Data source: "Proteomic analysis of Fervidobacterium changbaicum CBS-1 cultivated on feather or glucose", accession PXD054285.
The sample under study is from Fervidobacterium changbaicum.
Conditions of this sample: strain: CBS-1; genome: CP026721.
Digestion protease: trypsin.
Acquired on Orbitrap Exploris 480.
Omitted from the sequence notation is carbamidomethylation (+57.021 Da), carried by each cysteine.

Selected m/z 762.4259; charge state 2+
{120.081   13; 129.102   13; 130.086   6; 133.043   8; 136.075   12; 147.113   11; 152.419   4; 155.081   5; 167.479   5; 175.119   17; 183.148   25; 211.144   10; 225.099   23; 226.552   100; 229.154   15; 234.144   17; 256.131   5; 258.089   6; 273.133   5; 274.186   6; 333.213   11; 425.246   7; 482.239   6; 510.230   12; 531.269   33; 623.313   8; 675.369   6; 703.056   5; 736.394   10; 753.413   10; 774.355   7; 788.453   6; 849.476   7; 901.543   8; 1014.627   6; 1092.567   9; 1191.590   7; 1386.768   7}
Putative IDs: {"HSEGVIIIENVVSK": 0.99}
PTMs: none | Elemental formula: C67H114N18O22 | Monoisotopic mass: 1522.8355 Da | Precursor error: +1.1 ppm | Bond coverage: 10 of 13 | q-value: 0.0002 | Organism: Fervidobacterium changbaicum | Neutral mass: 1522.837 Da | Order not fixed by the main ion series: E3-V5, E9-N10
Fragment matches: 225.099 = b2 | 234.144 = y2 | 129.102 = y1-18 | 510.230 = b5 | 147.113 = y1 | 333.213 = y3 | 753.413 = precursor-18^2 | 736.394 = b7 | 1092.567 = b10 | 901.543 = y8 | 623.313 = b6 | 1386.768 = y13 | 425.246 = b8^2 | 849.476 = b8 | 1014.627 = y9 | 482.239 = a5 | 130.086 = y1-17 | 788.453 = y7 | 675.369 = y6